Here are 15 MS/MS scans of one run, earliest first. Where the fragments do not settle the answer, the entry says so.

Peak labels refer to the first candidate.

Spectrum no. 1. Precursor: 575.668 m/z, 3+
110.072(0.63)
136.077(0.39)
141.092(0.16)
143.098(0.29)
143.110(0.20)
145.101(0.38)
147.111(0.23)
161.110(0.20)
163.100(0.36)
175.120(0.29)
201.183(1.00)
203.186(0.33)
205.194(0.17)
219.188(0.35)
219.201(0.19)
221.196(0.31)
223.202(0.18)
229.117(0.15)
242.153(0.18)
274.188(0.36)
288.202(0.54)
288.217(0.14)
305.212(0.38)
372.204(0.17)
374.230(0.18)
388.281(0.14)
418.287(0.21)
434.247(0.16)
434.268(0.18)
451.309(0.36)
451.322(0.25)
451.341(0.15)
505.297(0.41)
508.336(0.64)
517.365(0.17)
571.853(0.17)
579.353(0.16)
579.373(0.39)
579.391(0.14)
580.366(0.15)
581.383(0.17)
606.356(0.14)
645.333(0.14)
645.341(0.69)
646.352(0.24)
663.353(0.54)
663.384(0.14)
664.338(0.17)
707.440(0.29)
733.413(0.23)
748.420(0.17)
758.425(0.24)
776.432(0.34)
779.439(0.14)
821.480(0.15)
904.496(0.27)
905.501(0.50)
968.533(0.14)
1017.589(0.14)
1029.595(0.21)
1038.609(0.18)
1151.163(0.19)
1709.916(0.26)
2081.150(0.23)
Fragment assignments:
mz,ion
451.322,y1
508.336,y2
579.373,y3
707.440,y4
434.247,b1
505.297,b2
663.353,b4
776.432,b5
904.496,b6
1017.589,b7
645.341,b4-H2O
758.425,b5-H2O
305.212,intact tag
580.366,y3 isotope
646.352,b4-H2O isotope
905.501,b6 isotope
Best hit: [iTRAQ8plex]-EAASLQIQAGK[iTRAQ8plex] via the M+1 peak [98%]
Modifications: an iTRAQ 8-plex tag on the N-terminus and an iTRAQ 8-plex tag on K11; Share of listed intensity explained: 32%; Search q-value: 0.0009; Neutral mass: 1723.982 Da (M+1 peak)

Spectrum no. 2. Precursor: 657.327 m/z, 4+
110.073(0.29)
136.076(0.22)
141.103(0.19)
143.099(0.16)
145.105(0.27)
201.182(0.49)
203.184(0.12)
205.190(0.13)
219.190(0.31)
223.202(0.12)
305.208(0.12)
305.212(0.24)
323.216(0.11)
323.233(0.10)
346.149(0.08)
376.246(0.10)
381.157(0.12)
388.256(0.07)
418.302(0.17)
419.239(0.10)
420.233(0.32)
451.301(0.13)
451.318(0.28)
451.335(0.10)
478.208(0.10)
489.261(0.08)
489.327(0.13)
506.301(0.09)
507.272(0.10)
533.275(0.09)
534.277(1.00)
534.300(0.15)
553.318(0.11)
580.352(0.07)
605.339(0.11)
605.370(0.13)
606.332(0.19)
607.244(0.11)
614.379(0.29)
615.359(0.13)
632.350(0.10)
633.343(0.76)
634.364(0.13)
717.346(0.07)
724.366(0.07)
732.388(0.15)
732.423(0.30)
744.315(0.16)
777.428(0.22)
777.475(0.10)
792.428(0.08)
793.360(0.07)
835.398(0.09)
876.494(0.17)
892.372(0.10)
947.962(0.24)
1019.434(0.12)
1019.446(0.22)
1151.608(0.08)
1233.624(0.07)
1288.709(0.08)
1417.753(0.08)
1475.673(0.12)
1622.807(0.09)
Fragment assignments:
mz,ion
451.318,y1
614.379,y2
777.428,y3
876.494,y4
1151.608,y6
1288.709,y7
1417.753,y8
947.962,y12(2+)
420.233,b1
534.277,b2
633.343,b3
732.423,b4
1475.673,b10
1622.807,b11
615.359,b3-H2O
506.301,a2
605.370,a3
607.244,PEHNE internal
110.073,imm. H
136.076,imm. Y
305.208,intact tag
Best hit: [iTRAQ8plex]-N[Deamidated]NVVPEHNEHFQVYYK[iTRAQ8plex] [70%]; alternatively [iTRAQ8plex]-NN[Deamidated]VVPEHNEHFQVYYK[iTRAQ8plex] [30%]
Positional isomers that this scan does not fully resolve.
Neutral mass: 2625.279 Da

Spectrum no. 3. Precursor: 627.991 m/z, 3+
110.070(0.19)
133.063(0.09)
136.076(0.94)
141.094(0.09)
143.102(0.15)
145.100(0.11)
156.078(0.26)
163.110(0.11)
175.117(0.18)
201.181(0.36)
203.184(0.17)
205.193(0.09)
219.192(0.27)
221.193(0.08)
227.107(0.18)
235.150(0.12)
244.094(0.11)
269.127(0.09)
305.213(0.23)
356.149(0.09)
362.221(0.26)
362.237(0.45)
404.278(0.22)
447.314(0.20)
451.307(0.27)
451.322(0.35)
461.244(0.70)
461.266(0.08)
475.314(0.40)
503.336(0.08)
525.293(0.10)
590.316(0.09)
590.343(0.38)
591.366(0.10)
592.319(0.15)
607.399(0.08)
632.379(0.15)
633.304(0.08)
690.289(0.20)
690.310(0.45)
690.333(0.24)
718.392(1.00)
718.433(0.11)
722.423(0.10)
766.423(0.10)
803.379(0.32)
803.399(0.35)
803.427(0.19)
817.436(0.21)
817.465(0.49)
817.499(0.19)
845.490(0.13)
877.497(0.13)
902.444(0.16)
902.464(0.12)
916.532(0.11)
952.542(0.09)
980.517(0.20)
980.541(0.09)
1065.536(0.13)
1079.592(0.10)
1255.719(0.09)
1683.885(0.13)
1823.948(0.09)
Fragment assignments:
mz,ion
175.117,y1
461.244,y4
633.304,y6
690.310,y7
803.399,y8
902.464,y9
1065.536,y10
362.237,b1
475.314,b2
590.343,b3
718.392,b4
817.465,b5
980.541,b6
1079.592,b7
447.314,a2
952.542,a6
244.094,N[Deamidated]Q internal
136.076,imm. Y
305.213,intact tag
Best hit: [iTRAQ8plex]-GIN[Deamidated]QVYVIGGDGTQR [98%]
Modifications: an iTRAQ 8-plex tag on the N-terminus and deamidation on N3; Share of listed intensity explained: 48%; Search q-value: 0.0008; Neutral mass: 1880.951 Da

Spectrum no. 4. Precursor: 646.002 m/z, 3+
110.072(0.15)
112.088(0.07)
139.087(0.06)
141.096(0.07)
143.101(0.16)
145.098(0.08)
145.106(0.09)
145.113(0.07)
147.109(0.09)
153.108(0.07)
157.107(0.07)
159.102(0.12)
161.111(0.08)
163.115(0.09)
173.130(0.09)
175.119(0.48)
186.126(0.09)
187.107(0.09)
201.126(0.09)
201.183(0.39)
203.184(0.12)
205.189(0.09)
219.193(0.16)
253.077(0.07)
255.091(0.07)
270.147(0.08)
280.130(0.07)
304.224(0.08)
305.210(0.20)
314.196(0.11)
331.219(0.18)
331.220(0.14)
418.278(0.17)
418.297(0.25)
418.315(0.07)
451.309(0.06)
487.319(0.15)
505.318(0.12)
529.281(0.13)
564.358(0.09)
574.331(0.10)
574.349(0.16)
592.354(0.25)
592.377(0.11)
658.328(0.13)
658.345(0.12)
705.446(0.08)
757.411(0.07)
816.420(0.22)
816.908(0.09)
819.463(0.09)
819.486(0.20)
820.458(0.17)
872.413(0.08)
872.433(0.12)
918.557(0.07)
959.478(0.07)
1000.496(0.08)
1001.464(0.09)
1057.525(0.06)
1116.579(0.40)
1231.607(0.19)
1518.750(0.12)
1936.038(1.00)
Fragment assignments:
mz,ion
175.119,y1
331.220,y2
1231.607,y10
1518.750,y13
418.297,b1
705.446,b4
819.486,b5
918.557,b6
157.107,y1-H2O
314.196,y2-NH3
529.281,y4-NH3
658.328,y5-NH3
1001.464,y8-NH3
487.319,b2-H2O
574.349,b3-H2O
1936.038,parent
112.088,imm. R-NH3
305.210,intact tag
Best hit: [iTRAQ8plex]-LSSINVEN[Deamidated]VETNRR [80%]; alternatively [iTRAQ8plex]-LSSINVENVETN[Deamidated]RR [10%]
Positional isomers that this scan does not fully resolve.
Neutral mass: 1934.984 Da

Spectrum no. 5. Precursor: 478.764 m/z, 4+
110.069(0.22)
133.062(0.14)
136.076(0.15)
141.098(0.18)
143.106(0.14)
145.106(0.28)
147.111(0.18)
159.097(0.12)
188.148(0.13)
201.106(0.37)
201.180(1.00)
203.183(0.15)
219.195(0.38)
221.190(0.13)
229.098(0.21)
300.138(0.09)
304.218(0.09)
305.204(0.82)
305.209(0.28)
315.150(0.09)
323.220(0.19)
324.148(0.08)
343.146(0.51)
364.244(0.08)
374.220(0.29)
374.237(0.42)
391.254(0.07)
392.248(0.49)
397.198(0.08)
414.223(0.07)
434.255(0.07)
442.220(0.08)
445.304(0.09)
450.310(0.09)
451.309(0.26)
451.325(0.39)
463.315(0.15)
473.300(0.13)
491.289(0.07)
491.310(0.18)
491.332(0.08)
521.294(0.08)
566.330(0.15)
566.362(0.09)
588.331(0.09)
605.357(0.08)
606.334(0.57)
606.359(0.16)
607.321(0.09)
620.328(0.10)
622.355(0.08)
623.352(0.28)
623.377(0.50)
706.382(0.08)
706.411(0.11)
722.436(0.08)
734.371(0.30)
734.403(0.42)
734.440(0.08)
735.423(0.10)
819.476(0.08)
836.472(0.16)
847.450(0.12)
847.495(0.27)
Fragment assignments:
mz,ion
451.325,y1
566.330,y2
623.377,y3
722.436,y4
836.472,y5
392.248,b1
491.310,b2
606.334,b3
734.403,b4
847.495,b5
605.357,y3-H2O
819.476,y5-NH3
473.300,b2-H2O
588.331,b3-H2O
364.244,a1
463.315,a2
706.411,a4
343.146,PMN internal
442.220,PMNV internal
305.209,intact tag
606.359,y3-H2O isotope
Best hit: [iTRAQ8plex]-SVDQLPMNVGDK[iTRAQ8plex] via the M+1 peak [95%]
Modifications: an iTRAQ 8-plex tag on the N-terminus and an iTRAQ 8-plex tag on K12; Share of listed intensity explained: 38%; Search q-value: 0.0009; Neutral mass: 1911.027 Da (M+1 peak)

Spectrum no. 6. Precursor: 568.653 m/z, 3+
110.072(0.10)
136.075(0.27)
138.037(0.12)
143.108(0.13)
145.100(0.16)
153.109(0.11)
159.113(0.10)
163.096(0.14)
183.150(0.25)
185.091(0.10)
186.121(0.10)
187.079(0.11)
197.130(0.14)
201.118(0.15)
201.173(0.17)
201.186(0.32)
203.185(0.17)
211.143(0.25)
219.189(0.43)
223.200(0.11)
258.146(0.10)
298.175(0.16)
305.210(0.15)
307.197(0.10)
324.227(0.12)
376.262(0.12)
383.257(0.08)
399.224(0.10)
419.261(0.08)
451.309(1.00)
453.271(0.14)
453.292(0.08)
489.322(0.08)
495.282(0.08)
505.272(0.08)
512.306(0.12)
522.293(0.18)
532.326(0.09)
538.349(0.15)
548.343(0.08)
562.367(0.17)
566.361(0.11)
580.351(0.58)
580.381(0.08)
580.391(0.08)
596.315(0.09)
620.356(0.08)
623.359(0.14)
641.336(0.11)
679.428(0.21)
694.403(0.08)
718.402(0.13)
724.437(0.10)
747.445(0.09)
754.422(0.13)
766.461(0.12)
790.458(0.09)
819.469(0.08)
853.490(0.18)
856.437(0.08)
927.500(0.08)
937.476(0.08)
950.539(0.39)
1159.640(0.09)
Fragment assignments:
mz,ion
451.309,y1
580.351,y2
679.428,y3
766.461,y4
853.490,y5
950.539,y6
399.224,b4
512.306,b5
754.422,b7
197.130,b2-H2O
298.175,SPL internal
324.227,PLL internal
453.271,PLLE internal
305.210,intact tag
Best hit: ITSPLLEPSSVEK[iTRAQ8plex] [99%]
Modifications: an iTRAQ 8-plex tag on K13; Share of listed intensity explained: 36%; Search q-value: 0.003; Neutral mass: 1702.937 Da

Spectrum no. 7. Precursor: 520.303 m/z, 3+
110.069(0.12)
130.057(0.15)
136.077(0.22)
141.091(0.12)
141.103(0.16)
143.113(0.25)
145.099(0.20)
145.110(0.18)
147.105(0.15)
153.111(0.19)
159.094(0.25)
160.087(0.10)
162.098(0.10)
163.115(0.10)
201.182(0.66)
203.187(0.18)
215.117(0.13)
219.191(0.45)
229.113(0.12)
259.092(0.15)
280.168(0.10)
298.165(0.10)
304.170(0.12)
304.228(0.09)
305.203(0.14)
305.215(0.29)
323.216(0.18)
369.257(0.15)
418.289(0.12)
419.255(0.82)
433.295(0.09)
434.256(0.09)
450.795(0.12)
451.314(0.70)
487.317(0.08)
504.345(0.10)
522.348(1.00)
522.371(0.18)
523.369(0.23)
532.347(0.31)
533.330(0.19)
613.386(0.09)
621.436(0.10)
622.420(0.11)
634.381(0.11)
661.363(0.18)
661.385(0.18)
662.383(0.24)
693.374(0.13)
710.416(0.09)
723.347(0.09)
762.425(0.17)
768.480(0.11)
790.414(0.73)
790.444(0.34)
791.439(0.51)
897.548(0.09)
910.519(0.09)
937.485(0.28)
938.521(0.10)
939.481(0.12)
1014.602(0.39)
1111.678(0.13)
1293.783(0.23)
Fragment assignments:
mz,ion
451.314,y1
522.348,y2
621.436,y3
768.480,y4
897.548,y5
419.255,b1
532.347,b2
661.385,b3
790.414,b4
937.485,b5
504.345,a2
762.425,a4
305.215,intact tag
662.383,b3 isotope
Best hit: [iTRAQ8plex]-NIEEFVAK[iTRAQ8plex] via the M+1 peak [99%]
Modifications: an iTRAQ 8-plex tag on the N-terminus and an iTRAQ 8-plex tag on K8; Share of listed intensity explained: 37%; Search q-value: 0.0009; Neutral mass: 1557.887 Da (M+1 peak)

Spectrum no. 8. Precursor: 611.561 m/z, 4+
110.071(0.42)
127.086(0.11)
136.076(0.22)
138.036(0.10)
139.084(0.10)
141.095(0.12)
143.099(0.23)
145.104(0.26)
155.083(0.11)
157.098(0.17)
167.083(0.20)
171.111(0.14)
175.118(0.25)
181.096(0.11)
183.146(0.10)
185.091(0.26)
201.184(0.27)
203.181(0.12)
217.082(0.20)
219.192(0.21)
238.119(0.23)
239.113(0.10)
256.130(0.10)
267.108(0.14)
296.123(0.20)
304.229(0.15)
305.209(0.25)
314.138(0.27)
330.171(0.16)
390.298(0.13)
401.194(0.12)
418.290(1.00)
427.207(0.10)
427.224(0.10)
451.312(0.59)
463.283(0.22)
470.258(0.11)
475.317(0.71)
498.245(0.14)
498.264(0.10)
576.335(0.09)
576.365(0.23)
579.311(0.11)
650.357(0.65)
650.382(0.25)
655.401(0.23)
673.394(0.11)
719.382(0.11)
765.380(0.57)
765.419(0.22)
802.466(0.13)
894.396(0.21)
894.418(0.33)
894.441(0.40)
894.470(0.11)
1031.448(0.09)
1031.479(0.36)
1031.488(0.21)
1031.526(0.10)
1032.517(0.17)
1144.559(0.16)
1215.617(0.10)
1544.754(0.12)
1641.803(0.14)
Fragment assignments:
mz,ion
175.118,y1
579.311,y5
650.357,y6
765.380,y7
894.441,y8
1031.488,y9
1144.559,y10
1215.617,y11
1544.754,y14
1641.803,y15
418.290,b1
475.317,b2
673.394,b4
802.466,b5
655.401,b4-H2O
390.298,a1
127.086,GP-CO internal
155.083,GP internal
157.098,PS-CO internal
167.083,PS-H2O internal
171.111,GL internal
185.091,PS internal
217.082,SE internal
238.119,GPT-H2O internal
239.113,HE-CO internal
256.130,GPT internal
267.108,HE internal
401.194,SELA internal
498.245,PSELA internal
110.071,imm. H
136.076,imm. Y
305.209,intact tag
Best hit: [iTRAQ8plex]-IGPTEPSELAIHEN[Deamidated]AYGLAR [99%]
Modifications: an iTRAQ 8-plex tag on the N-terminus and deamidation on N14; Share of listed intensity explained: 57%; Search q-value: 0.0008; Neutral mass: 2442.215 Da

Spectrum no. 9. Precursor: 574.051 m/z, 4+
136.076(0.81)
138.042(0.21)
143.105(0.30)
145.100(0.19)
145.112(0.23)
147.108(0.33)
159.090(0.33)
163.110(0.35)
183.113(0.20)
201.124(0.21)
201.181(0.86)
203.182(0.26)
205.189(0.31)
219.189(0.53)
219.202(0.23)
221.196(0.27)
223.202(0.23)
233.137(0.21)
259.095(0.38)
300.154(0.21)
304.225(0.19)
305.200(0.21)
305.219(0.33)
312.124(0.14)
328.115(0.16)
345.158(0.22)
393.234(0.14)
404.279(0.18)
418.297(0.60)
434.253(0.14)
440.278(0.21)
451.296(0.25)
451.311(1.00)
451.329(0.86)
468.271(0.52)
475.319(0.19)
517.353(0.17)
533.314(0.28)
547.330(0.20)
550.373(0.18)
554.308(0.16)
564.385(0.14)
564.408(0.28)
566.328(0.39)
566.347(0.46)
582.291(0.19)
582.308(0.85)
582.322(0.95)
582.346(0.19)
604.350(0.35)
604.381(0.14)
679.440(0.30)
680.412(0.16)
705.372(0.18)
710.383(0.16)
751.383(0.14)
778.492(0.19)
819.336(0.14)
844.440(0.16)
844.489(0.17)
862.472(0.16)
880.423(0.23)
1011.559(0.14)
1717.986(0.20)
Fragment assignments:
mz,ion
451.311,y1
566.347,y2
679.440,y3
778.492,y4
468.271,b1
582.322,b2
440.278,a1
554.308,a2
136.076,imm. Y
Best hit: [iTRAQ8plex]-YNPYTN[Deamidated]EVDIVIDK[iTRAQ8plex] via the M+1 peak [50%]; alternatively [iTRAQ8plex]-YNPYTNEVDIVIDK[iTRAQ8plex] via the M+2 peak [40%]
The extra dalton could be deamidation or an isotope peak.
Neutral mass: 2292.175 Da (M+1 peak)

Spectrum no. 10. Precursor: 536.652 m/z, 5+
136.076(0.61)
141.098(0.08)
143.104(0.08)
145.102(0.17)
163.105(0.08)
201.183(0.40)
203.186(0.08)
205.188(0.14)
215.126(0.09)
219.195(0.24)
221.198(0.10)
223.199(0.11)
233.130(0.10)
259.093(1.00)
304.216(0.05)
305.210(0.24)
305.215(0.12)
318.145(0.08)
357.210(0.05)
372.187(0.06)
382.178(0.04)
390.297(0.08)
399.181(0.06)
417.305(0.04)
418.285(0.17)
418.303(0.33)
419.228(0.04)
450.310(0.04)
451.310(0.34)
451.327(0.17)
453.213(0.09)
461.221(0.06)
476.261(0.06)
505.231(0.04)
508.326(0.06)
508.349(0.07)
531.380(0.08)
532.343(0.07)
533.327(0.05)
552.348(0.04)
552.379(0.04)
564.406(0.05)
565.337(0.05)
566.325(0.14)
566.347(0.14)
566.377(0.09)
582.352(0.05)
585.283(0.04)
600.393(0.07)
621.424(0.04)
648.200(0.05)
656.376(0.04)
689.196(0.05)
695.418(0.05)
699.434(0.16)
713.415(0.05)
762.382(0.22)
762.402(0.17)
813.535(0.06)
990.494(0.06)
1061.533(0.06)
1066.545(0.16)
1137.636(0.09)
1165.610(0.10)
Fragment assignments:
mz,ion
451.310,y1
566.347,y2
713.415,y3
357.210,y3(2+)
418.303,b1
532.343,b2
762.402,b4
990.494,b6
1061.533,b7
695.418,y3-H2O
390.297,a1
318.145,PYG internal
136.076,imm. Y
305.215,intact tag
Best hit: [iTRAQ8plex]-INDDVEAPYGYMEYFDK[iTRAQ8plex] via the M+2 peak [95%]
Modifications: an iTRAQ 8-plex tag on the N-terminus and an iTRAQ 8-plex tag on K17; Share of listed intensity explained: 28%; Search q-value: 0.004; Neutral mass: 2678.224 Da (M+2 peak)

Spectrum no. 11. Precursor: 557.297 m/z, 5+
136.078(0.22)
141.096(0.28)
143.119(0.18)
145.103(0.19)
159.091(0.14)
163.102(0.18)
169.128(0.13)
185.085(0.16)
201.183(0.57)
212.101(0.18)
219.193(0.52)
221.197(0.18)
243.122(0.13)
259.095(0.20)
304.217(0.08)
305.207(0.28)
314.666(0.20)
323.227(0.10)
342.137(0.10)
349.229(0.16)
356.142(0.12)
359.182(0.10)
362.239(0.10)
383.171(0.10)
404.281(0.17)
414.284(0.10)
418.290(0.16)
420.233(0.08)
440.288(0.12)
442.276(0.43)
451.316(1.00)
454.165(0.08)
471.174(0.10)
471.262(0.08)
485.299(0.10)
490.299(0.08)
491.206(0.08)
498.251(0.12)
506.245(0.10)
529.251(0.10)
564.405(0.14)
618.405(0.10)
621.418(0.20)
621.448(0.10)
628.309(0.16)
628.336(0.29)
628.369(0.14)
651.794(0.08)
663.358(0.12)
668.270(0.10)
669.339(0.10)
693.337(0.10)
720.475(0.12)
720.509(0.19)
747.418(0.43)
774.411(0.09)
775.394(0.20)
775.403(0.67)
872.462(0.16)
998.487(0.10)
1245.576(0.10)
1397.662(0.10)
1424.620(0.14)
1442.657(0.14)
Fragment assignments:
mz,ion
451.316,y1
564.405,y2
621.418,y3
720.475,y4
442.276,b1
628.336,b3
314.666,b3(2+)
775.403,b4
872.462,b5
1245.576,b9
651.794,b10(2+)
998.487,b7-H2O
693.337,b11-H2O(2+)
1442.657,b12-H2O
414.284,a1
485.299,a2
471.174,PGSNN[Deamidated] internal
305.207,intact tag
Best hit: [iTRAQ8plex]-HADFPGSNN[Deamidated]GTGLFQTIVGLK[iTRAQ8plex] [75%]; alternatively [iTRAQ8plex]-HADFPGSN[Deamidated]NGTGLFQTIVGLK[iTRAQ8plex] [15%]
Neutral mass: 2781.449 Da

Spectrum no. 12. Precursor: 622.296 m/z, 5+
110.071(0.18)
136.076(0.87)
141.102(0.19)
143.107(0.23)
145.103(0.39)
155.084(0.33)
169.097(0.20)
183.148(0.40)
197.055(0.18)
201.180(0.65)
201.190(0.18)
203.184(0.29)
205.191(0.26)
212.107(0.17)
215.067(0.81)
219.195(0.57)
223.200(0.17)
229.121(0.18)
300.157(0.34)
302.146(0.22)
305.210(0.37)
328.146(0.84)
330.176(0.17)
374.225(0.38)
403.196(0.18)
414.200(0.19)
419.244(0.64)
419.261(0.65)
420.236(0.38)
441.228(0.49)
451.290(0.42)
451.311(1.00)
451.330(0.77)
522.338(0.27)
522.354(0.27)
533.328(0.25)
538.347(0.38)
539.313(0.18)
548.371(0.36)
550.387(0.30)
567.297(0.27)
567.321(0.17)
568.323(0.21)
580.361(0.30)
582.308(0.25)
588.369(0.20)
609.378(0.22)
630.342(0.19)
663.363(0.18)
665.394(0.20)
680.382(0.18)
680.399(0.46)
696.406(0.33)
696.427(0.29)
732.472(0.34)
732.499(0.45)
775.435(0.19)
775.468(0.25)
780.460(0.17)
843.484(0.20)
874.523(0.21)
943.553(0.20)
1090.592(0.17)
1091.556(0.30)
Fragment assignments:
mz,ion
451.311,y1
580.361,y2
420.236,b1
732.472,y4-H2O
582.308,y8-NH3(2+)
136.076,imm. Y
305.210,intact tag
Best hit: [iTRAQ8plex]-N[Deamidated]MGNTGDVNLYAQMIDDAEGLEK[iTRAQ8plex] [25%]; alternatively [iTRAQ8plex]-NMGNTGDVNLYAQMIDDAEGLEK[iTRAQ8plex] via the M+1 peak [10%]; alternatively [iTRAQ8plex]-NMGNTGDVN[Deamidated]LYAQMIDDAEGLEK[iTRAQ8plex] [10%]; alternatively [iTRAQ8plex]-NMGN[Deamidated]TGDVNLYAQMIDDAEGLEK[iTRAQ8plex] [5%]; alternatively something unlisted [50%]
The extra dalton could be deamidation or an isotope peak.
Neutral mass: 3106.444 Da

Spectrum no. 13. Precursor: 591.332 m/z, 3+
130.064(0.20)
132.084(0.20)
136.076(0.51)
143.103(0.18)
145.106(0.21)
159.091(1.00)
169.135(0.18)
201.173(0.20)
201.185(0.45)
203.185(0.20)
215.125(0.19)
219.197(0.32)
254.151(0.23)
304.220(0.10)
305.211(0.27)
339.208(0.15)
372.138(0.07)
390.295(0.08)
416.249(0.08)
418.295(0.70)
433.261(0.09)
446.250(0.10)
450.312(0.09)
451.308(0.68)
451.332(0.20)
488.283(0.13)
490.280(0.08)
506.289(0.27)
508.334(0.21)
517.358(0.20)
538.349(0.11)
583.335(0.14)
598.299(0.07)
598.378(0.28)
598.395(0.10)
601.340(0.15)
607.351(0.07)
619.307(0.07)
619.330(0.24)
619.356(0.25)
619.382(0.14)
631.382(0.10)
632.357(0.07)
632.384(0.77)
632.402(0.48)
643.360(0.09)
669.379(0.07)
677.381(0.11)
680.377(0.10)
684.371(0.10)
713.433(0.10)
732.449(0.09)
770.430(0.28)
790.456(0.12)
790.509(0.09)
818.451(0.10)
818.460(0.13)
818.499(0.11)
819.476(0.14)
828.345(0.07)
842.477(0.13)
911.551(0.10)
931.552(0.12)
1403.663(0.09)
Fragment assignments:
mz,ion
451.308,y1
598.378,y2
770.430,y4
418.295,b1
517.358,b2
632.384,b3
818.460,b4
931.552,b5
619.330,y8-H2O(2+)
390.295,a1
790.456,a4
159.091,imm. W
305.211,intact tag
Best hit: [iTRAQ8plex]-IVDWLAGN[Deamidated]FK[iTRAQ8plex] [98%]
Modifications: an iTRAQ 8-plex tag on the N-terminus, deamidation on N8 and an iTRAQ 8-plex tag on K10; Share of listed intensity explained: 38%; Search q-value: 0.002; Neutral mass: 1770.974 Da

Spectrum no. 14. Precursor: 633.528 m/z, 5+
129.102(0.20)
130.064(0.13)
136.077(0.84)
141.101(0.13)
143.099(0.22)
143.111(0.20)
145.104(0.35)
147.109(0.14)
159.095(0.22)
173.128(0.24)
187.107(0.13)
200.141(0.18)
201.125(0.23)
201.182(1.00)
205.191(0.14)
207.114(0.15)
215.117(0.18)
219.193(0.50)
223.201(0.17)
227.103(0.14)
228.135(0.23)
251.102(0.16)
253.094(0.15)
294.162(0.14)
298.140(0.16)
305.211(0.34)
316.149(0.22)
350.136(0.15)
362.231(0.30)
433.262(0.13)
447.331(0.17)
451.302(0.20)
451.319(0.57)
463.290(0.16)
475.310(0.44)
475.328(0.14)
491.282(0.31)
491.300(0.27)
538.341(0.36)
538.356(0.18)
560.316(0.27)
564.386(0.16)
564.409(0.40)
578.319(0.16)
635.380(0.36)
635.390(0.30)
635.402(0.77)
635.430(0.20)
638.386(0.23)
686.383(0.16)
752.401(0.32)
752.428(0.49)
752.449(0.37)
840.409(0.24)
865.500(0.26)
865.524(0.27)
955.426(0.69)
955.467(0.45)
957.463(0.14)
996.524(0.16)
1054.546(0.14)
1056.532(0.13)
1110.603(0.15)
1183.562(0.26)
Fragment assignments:
mz,ion
451.319,y1
538.356,y2
635.402,y3
491.300,b1
578.319,b2
840.409,b4
955.426,b5
1054.546,b6
560.316,b2-H2O
463.290,a1
298.140,VTD-H2O internal
316.149,VTD internal
350.136,SFD internal
136.077,imm. Y
305.211,intact tag
Best hit: [iTRAQ8plex]-WSFDDVQVTDISLADYIGVVPSK[iTRAQ8plex] via the M+1 peak [45%]; alternatively [iTRAQ8plex]-WSFDDVQ[Deamidated]VTDISLADYIGVVPSK[iTRAQ8plex] [45%]
The extra dalton could be deamidation or an isotope peak.
Neutral mass: 3162.604 Da (M+1 peak)

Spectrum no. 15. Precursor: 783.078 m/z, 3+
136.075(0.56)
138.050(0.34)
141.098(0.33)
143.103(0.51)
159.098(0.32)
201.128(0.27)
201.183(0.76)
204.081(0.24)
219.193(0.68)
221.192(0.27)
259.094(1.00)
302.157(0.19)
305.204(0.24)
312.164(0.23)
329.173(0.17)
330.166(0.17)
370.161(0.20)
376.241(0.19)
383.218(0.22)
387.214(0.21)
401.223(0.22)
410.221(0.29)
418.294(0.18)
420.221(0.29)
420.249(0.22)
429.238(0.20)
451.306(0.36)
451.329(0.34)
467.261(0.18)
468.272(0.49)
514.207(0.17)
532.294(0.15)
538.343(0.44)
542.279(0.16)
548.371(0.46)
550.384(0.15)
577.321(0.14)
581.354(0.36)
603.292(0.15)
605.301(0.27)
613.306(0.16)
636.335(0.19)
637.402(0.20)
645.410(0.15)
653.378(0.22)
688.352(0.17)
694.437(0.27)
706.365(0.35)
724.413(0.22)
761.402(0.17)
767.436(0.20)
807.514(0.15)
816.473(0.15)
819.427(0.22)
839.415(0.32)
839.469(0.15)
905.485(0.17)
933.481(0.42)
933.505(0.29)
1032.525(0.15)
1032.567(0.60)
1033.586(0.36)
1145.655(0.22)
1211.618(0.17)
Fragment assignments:
mz,ion
451.329,y1
538.343,y2
653.378,y3
724.413,y4
839.415,y5
420.221,y5(2+)
420.249,b1
605.301,b3
706.365,b4
819.427,b5
933.505,b6
1032.567,b7
1145.655,b8
636.335,y3-NH3
688.352,b4-H2O
577.321,a3
905.485,a6
136.075,imm. Y
1033.586,b7 isotope
Best hit: [iTRAQ8plex]-DGQTLNVLVTYDAN[Deamidated]SK[iTRAQ8plex] [99%]
Modifications: an iTRAQ 8-plex tag on the N-terminus, deamidation on N14 and an iTRAQ 8-plex tag on K16; Share of listed intensity explained: 31%; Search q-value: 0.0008; Neutral mass: 2346.212 Da

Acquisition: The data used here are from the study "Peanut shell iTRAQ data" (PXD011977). The sample analysed here came from Arachis hypogaea. iTRAQ-labelled peptides pooled, fractionated by high-pH (pH 9.8) reversed-phase HPLC on a Prominence system, fractions analysed on a TripleTOF 5600. Experimental condition: run type: fraction series; material: shell; extract: high-pH reversed-phase peptide fraction; itraq channels: mixed treatment conditions. Protein digestion was performed with trypsin. Mass spectrometer: TripleTOF 5600.